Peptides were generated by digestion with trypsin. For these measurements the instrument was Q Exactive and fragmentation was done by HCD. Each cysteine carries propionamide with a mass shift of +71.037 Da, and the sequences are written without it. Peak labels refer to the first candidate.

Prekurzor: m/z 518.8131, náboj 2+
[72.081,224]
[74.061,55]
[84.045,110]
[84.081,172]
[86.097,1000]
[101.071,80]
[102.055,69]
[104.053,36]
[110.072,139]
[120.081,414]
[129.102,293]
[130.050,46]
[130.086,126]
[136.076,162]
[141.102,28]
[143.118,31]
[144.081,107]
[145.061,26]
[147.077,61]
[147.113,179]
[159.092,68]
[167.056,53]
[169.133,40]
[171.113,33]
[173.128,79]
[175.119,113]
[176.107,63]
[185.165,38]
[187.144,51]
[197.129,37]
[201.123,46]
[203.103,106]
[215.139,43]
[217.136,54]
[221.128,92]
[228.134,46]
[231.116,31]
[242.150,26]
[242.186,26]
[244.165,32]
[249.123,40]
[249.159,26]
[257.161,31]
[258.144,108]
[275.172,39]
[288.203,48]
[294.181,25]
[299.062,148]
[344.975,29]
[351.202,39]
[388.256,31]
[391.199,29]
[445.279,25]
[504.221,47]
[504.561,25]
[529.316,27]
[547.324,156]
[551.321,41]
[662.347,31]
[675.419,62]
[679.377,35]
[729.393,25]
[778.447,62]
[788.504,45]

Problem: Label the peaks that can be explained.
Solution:
147.113 y1
294.181 y2
351.202 y3
547.324 y5
675.419 y6
788.504 y7
445.279 y8²⁺
249.123 b2
129.102 y1-H2O
130.086 y1-NH3
231.116 b2-H2O
221.128 a2
169.133 int. PV-CO
187.144 int. TI-CO
197.129 int. PV
215.139 int. TI
242.186 int. IK
72.081 imm(V)
74.061 imm(T)
84.081 imm(K-NH3)
86.097 imm(L/I)
120.081 imm(F)

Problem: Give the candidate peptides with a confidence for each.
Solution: FTIKPVGFK
Conf.: confident

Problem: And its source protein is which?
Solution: Integrin beta-3 (ITGB3, P05106), residues 440 to 448.

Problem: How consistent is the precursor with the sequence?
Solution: By calculation the m/z is 518.8131, which means an error of -0.1 ppm.

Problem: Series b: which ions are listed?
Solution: b2.